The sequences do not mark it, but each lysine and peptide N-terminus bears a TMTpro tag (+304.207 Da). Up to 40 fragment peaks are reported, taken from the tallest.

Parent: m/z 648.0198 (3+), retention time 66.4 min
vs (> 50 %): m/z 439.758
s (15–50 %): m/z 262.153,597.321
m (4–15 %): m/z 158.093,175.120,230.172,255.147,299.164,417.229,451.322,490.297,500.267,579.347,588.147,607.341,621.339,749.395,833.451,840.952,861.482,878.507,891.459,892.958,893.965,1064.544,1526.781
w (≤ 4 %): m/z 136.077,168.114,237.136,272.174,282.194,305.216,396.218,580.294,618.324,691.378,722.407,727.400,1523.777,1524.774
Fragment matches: y1 175.120, y2 262.153, y6 618.324, y14 1523.777, b10(2+) 691.378, b13(2+) 840.952, y1-NH3 158.093, b8-H2O(2+) 597.321, imm(Y) 136.077, whole tag 305.216, y14 13C 1524.774
ID: NLYREGSSIGAIDSR
ID confidence: fairly confident
Theoretical neutral mass: 1941.0240 Da
Share of listed intensity explained: 26%
Backbone bonds with an ion: 5 of 14
Protein match: Citrate synthase, mitochondrial (Cs, Q9CZU6)
Protein positions: 219-233
Protein's organism: Mus musculus

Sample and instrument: Sample from Mus musculus. Experimental condition: run type: fraction series; material: cerebellum; fraction: 64. The digesting enzyme was trypsin. Setup: Orbitrap Exploris 480, HCD.